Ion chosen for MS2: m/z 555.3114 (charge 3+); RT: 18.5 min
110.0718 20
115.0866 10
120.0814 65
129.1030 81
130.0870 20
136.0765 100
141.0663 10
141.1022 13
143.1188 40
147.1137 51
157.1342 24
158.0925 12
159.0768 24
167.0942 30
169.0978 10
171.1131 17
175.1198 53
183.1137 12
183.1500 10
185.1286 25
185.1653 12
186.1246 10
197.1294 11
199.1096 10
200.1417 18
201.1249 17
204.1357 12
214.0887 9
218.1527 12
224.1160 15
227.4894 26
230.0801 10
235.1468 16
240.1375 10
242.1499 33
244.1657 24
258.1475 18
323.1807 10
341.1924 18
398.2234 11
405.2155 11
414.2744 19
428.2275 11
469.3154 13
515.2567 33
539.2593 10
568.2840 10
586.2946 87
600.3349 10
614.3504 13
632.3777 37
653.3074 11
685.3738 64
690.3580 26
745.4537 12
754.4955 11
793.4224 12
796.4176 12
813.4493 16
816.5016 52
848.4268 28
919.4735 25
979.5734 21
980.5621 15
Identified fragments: 136.08: imm. Y, 586.29: y5, 129.10: y1-H2O, 685.37: y6, 816.50: b7, 147.11: y1, 143.12: internal-VA-CO, 632.38: b5, 242.15: internal-IQ, 515.26: y4, 848.43: y7, 919.47: y8, 185.13: internal-LA, 157.13: internal-LA-CO, 159.08: internal-AS, 979.57: b8, 110.07: imm. H, 130.09: y1-NH3, 258.15: internal-VAS, 341.19: y2, 171.11: internal-VA, 469.32: b4, 745.45: b6, 428.23: y3, 405.22: internal-IQY, 141.07: internal-AS-H2O, 240.14: internal-VAS-H2O, 568.28: y5-H2O
Top hit: KVIQYLAYVASSH[+57.0215]K
Probability correct: 75%

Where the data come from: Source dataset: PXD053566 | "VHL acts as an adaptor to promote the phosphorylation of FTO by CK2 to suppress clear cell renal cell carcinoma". The sample comes from Homo sapiens. The protease used was trypsin. Spectra from Q Exactive HF, fragmentation method HCD.